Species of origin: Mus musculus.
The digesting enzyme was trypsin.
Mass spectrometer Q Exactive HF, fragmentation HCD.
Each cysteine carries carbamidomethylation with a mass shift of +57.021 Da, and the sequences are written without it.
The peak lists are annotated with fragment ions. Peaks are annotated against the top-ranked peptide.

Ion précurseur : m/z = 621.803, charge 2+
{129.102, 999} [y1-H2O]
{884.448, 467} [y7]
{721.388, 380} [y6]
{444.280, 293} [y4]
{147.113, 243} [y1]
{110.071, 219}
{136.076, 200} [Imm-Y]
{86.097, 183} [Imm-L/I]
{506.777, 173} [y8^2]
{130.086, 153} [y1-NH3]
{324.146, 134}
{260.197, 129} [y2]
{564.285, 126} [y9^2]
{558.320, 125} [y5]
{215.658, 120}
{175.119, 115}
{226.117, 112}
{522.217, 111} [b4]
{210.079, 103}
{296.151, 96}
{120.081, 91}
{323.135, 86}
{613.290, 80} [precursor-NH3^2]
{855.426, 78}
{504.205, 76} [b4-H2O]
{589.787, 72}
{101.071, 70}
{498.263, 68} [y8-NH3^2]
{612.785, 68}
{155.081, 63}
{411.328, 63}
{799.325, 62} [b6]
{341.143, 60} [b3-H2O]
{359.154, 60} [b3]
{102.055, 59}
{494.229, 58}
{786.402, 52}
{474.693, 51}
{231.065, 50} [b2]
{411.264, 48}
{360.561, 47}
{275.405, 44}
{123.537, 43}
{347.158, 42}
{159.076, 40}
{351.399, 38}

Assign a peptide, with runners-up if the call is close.
DDKYYNPSLK (99%)

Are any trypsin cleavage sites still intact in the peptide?
missed=1; after K3.

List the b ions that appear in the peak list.
b2, b3, b4 and b6.

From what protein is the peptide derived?
Immunoglobulin heavy variable V8-5 (Ighv8-5, A0A0A6YY60), residues 76 to 85.